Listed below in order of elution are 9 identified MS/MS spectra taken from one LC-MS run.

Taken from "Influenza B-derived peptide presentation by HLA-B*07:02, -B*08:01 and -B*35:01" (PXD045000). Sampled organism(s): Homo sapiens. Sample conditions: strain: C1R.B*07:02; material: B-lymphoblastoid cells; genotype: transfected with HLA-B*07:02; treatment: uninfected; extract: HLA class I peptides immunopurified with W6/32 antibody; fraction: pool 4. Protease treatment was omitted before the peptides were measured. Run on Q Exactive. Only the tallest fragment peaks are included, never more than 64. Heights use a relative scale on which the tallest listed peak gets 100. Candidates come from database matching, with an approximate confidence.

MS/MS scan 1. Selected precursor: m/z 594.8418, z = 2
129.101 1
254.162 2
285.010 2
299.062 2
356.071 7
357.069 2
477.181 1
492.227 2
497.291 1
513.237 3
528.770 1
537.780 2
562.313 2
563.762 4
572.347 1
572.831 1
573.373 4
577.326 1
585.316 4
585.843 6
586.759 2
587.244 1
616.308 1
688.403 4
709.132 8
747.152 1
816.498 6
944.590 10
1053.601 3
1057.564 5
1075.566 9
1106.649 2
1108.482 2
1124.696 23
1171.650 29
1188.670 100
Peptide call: M(+15.99)PKKDARTLL (confidence 90%)
Molecular formula: C51H93N15O15S
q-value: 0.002
Order not fixed by the main ion series: M1-P2, A6-L9
Peak annotations: 944.59 is y8, 816.50 is y7, 585.84 is precursor-H2O²⁺, 1057.56 is b9, 573.37 is y5, 688.40 is y6, 616.31 is b5

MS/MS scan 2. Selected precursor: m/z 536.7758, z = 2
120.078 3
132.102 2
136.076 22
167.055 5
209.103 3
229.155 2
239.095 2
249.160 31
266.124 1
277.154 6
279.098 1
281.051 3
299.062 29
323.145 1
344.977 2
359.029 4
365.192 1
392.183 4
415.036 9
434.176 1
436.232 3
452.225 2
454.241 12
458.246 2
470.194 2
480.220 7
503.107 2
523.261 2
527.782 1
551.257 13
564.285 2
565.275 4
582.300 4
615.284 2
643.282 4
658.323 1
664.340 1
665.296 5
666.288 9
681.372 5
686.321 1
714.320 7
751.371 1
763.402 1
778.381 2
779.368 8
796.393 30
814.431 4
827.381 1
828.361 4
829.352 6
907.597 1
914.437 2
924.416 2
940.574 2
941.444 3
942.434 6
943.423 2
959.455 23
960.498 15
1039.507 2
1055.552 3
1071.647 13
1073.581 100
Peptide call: IYDVQHANL (confidence 99%)
Molecular formula: C48H73N13O15
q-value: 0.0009
Order not fixed by the main ion series: H6-N8
Peak annotations: 249.16 is a2, 796.39 is y7, 959.46 is y8, 136.08 is immonium Y, 454.24 is y4, 779.37 is y7-NH3, 480.22 is int. DVQH, 942.43 is y8-NH3, 277.15 is b2, 681.37 is y6, 582.30 is y5, 392.18 is b3, 565.28 is y5-NH3, 941.44 is b8, 436.23 is y4-H2O, 132.10 is y1, 778.38 is y7-H2O, 924.42 is b8-NH3, 365.19 is int. VQH, 323.15 is int. HAN, 664.34 is y6-NH3

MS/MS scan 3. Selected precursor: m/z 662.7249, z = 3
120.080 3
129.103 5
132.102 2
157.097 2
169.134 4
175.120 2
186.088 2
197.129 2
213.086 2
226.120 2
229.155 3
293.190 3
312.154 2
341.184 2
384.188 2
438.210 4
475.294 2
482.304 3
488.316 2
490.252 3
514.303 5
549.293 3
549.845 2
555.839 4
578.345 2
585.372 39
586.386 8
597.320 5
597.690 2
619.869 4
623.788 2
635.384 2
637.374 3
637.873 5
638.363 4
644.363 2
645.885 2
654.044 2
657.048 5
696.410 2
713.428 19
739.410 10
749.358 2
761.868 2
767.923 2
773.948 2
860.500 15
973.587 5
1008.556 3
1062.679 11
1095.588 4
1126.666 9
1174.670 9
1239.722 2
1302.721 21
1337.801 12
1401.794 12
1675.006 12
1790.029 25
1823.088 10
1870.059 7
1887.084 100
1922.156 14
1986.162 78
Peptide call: VPDKKKVAM(+15.99)LFQPTVLR (confidence 99%)
Molecular formula: C91H156N24O23S
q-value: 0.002
Order not fixed by the main ion series: K5-M9, T14-L16
Peak annotations: 1887.08 is y16, 1986.16 is precursor, 585.37 is y5, 1790.03 is y15, 713.43 is y6, 860.50 is y7, 1337.80 is b12-CH4SO, 1675.01 is y14, 1401.79 is b12, 1823.09 is y16-CH4SO, 1126.67 is b10, 1870.06 is y16-NH3, 973.59 is y8, 657.05 is precursor-NH3³⁺, 169.13 is a2, 120.08 is immonium F, 293.19 is y5²⁺, 637.37 is b11²⁺, 773.95 is y13²⁺, 696.41 is y6-NH3, 197.13 is b2, 341.18 is int. PDK, 175.12 is y1, 488.32 is y4, 226.12 is int. QP, 213.09 is int. PD, 312.15 is b3

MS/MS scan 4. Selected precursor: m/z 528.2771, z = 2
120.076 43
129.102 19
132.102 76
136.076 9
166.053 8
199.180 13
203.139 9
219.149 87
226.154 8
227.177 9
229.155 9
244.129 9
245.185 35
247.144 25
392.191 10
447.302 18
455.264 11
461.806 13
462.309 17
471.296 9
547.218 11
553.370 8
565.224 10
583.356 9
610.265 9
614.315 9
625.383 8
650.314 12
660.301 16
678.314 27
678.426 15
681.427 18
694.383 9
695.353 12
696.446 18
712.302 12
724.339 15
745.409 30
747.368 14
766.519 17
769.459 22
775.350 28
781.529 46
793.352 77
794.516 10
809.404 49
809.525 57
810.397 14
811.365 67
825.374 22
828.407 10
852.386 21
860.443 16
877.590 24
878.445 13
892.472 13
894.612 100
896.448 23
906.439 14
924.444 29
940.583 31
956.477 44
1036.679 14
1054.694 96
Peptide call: VFDKM(+15.99)SSLL (confidence 99%)
Molecular formula: C47H78N10O15S
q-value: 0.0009
Order not fixed by the main ion series: K4-S6
Peak annotations: 219.15 is a2, 793.35 is b7-H2O, 132.10 is y1, 811.37 is b7, 809.40 is y7, 956.48 is y8, 245.19 is y2, 745.41 is y7-CH4SO, 924.44 is b8, 247.14 is b2, 896.45 is a8, 724.34 is b6, 906.44 is b8-H2O, 747.37 is b7-CH4SO, 892.47 is y8-CH4SO, 694.38 is y6, 227.18 is y2-H2O

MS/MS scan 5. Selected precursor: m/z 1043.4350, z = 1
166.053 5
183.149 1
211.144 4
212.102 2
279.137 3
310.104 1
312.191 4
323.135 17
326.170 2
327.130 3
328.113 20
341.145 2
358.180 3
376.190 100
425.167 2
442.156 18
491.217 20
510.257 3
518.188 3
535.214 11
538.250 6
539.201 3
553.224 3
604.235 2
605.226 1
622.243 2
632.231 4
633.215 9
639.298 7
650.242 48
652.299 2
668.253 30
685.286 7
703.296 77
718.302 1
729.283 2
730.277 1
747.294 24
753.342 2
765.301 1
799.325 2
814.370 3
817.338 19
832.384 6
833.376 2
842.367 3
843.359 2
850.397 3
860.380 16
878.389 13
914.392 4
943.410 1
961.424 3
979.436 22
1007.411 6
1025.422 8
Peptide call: EPNPDDPLM(+15.99) (confidence 99%)
Molecular formula: C43H66N10O18S
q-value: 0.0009
Order not fixed by the main ion series: P4-D5
Peak annotations: 376.19 is y3, 703.30 is y6, 650.24 is b6-H2O, 668.25 is b6, 747.29 is b7-H2O, 979.44 is precursor-CH4SO, 328.11 is int. PDD, 491.22 is y4, 817.34 is y7, 442.16 is int. NPDD, 860.38 is b8-H2O, 878.39 is b8, 535.21 is b5-H2O, 1025.42 is precursor-H2O, 685.29 is y6-H2O, 639.30 is y6-CH4SO, 538.25 is int. PDDPL, 166.05 is y1, 211.14 is int. PL, 914.39 is y8, 312.19 is y3-CH4SO, 553.22 is b5, 358.18 is y3-H2O, 327.13 is int. NPD, 279.14 is y2, 850.40 is a8, 753.34 is y7-CH4SO, 326.17 is int. DPL, 425.17 is int. PDDP, 799.33 is y7-H2O, 341.15 is b3, 212.10 is int. PN, 183.15 is int. PL-CO, 765.30 is b7

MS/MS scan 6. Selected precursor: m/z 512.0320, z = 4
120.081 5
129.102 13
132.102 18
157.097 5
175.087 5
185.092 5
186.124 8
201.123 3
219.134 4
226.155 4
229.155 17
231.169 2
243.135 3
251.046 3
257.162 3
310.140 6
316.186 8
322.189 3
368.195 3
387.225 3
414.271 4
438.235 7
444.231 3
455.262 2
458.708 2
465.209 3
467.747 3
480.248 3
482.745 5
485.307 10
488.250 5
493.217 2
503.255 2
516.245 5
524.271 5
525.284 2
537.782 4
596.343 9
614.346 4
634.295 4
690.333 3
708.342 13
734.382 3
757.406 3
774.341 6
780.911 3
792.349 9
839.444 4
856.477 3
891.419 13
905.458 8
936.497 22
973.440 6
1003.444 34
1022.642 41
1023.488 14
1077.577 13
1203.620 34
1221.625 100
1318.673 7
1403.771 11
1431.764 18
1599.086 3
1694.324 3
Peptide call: FPKDPEIHLSGPLEAGKPI (confidence 99%)
Molecular formula: C95H149N23O27
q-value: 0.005
Order not fixed by the main ion series: F1-D4, P5-H8, S10-G11, G16-K17
Peak annotations: 1221.63 is b11, 1203.62 is b11-H2O, 1431.76 is b13, 132.10 is y1, 229.16 is y2, 1077.58 is b9, 1403.77 is a13, 485.31 is y5, 596.34 is y6-H2O, 186.12 is int. GK, 1318.67 is b12, 438.24 is int. PKDP, 488.25 is b4, 482.75 is b8²⁺, 120.08 is immonium F, 414.27 is y4, 226.16 is int. PK, 614.35 is y6, 201.12 is int. LS, 243.14 is int. EI, 257.16 is int. AGK, 780.91 is b14²⁺

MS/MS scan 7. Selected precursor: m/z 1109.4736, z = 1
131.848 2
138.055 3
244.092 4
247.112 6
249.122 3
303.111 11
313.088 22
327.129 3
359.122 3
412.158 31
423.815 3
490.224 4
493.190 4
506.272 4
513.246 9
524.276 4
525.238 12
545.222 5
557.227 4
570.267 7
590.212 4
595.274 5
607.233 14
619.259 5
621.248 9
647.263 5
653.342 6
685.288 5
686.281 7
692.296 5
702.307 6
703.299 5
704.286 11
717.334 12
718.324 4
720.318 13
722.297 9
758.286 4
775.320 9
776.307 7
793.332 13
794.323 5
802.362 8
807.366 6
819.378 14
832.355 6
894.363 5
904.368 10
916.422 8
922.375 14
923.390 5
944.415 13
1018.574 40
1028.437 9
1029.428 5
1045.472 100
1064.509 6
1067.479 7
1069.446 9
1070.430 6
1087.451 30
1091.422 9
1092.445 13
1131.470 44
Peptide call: NYDFGPIHM(+15.99) (confidence 90%)
Molecular formula: C50H68N12O15S
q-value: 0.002
Order not fixed by the main ion series: N1-Y2, P6-I7
Peak annotations: 1045.47 is precursor-CH4SO, 1092.45 is precursor-NH3, 944.42 is b8, 717.33 is y6, 303.11 is y2, 513.25 is y4, 916.42 is a8, 570.27 is y5, 832.36 is y7, 807.37 is b7, 506.27 is y5-CH4SO

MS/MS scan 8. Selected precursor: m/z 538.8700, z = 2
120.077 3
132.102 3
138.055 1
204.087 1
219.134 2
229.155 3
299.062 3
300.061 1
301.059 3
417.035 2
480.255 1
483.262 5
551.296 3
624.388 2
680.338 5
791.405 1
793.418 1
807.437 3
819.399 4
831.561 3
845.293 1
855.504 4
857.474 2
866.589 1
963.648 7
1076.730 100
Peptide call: LPRVRLLPL (confidence 90%)
Molecular formula: C51H93N15O10
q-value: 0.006
Order not fixed by the main ion series: R3-L7
Peak annotations: 1076.73 is precursor, 963.65 is y8, 831.56 is b7-NH3, 229.16 is y2, 132.10 is y1, 866.59 is y7

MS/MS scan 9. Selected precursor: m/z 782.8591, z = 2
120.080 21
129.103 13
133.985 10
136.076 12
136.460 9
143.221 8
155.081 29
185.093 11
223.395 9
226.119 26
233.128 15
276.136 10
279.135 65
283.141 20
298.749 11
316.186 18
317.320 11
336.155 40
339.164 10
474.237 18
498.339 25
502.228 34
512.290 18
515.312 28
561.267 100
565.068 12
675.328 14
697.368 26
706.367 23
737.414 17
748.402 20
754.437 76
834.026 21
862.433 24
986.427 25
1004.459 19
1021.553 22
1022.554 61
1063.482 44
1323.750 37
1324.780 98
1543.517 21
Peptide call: GPSPYPQGGYPQGPY (confidence 90%)
Molecular formula: C73H97N17O22
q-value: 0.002
Order not fixed by the main ion series: G1-P2, S3-P4, P6-Y10, P11-Q12, P14-Y15
Peak annotations: 561.27 is y5, 279.14 is y2, 1063.48 is y10, 336.16 is y3, 502.23 is b5, 155.08 is b2, 986.43 is b10-H2O, 283.14 is int. PQG, 1004.46 is b10, 474.24 is a5, 136.08 is immonium Y, 339.16 is b4